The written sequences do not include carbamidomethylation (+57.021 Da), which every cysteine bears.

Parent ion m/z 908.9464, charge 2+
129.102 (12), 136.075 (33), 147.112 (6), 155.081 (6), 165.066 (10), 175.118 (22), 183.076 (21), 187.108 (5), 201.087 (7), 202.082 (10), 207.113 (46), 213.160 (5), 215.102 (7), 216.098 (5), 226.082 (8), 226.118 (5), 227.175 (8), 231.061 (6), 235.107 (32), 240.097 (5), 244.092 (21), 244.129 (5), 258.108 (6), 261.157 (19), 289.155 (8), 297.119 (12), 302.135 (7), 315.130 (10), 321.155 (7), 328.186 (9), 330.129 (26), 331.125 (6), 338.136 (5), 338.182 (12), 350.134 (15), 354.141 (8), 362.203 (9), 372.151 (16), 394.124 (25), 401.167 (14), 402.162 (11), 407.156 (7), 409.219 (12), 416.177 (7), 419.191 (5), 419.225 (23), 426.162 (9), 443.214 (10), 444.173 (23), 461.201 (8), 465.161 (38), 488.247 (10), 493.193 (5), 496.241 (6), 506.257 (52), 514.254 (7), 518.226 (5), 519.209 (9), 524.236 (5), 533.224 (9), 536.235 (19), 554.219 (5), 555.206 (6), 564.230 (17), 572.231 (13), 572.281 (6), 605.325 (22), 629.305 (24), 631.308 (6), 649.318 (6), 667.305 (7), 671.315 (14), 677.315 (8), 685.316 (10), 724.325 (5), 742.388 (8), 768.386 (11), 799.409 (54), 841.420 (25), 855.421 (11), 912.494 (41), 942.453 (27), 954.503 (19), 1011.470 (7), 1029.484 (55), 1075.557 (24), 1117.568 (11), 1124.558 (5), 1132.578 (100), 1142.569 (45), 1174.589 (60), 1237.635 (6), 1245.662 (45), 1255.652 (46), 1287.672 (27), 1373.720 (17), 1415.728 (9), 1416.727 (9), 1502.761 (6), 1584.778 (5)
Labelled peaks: 136.08 [imm Y], 175.12 [y1], 183.08 [b2-H2O], 201.09 [b2], 297.12 [b3-H2O], 315.13 [b3], 321.16 [y2-NH3], 331.13 [internal SNE], 338.18 [y2], 354.14 [internal NEQ-H2O], 372.15 [internal NEQ], 409.22 [y3], 416.18 [a4], 426.16 [b4-H2O], 444.17 [b4], 554.22 [b5-H2O], 555.21 [b5-NH3], 572.23 [b5], 572.28 [y4], 629.31 [y5], 667.31 [b6-H2O], 685.32 [b6], 724.33 [b7-H2O], 742.39 [y6], 799.41 [y7], 912.49 [y8], 1075.56 [y9], 1132.58 [y10], 1245.66 [y11], 1373.72 [y12], 1502.76 [y13]
Call: [Acetyl]-ASNEQLGYLGLGYAYR
Probability: 40%
Neutral mass: 1815.878 Da

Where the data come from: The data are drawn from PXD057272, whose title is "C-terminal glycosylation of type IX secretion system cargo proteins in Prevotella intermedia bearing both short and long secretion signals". The sample comes from Prevotella intermedia ATCC 25611 = DSM 20706. Experimental condition: strain: ATCC 25611; medium: brain-heart infusion and tryptic soy broth with hemin, vitamin K and cysteine; time: 24 h growth. Proteins were proteolysed with trypsin. Which instrument? Orbitrap Fusion Lumos.